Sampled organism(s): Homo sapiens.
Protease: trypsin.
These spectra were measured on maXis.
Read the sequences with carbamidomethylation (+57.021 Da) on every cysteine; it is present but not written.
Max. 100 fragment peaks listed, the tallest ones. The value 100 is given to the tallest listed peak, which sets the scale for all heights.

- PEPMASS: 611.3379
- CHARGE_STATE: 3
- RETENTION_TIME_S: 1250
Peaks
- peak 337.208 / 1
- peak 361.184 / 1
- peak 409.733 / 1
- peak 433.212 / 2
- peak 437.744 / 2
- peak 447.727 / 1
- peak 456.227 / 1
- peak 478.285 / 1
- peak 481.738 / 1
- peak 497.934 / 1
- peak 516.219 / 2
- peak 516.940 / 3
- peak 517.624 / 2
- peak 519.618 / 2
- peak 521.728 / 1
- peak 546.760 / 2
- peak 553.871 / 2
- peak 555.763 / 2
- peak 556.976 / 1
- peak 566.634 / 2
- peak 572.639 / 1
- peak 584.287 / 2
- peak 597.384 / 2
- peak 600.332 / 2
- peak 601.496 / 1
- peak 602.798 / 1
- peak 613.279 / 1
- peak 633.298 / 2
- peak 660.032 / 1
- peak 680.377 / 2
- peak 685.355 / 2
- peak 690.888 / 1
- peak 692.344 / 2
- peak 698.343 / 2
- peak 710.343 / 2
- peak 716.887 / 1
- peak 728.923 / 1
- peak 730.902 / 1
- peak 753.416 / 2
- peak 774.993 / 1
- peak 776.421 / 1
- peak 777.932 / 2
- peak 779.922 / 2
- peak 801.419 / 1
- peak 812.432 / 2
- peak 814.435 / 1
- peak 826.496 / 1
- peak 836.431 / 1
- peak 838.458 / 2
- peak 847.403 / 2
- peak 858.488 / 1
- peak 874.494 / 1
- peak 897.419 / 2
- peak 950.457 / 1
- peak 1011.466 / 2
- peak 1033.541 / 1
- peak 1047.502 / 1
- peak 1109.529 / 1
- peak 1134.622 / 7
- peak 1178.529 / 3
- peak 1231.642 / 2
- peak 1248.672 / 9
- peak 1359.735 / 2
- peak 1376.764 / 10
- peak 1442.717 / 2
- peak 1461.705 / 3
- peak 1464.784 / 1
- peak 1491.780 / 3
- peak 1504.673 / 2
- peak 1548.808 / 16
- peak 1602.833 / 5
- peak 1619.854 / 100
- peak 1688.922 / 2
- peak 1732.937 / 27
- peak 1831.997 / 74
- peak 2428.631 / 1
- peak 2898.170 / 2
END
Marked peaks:
437.744 → y7^2+
516.940 → y13^3+
680.377 → b7-18
685.355 → y5-17
801.419 → y14-18^2+
1134.622 → y9
1231.642 → y10-17
1248.672 → y10
1359.735 → y11-17
1376.764 → y11
1491.780 → y12
1548.808 → y13
1602.833 → y14-17
1619.854 → y14
1732.937 → y15
1831.997 → precursor
Proposed peptide: VLAGDKNFITAEELRR
Reliability: confident, 99%
Close rivals: none
Modifications: none
Molecular formula: C80H134N24O25
Theoretical neutral mass: 1830.9952 Da
Bonds covered: 8 of 15
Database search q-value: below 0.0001
Stretches of unproven order: F8-I9, T10-R16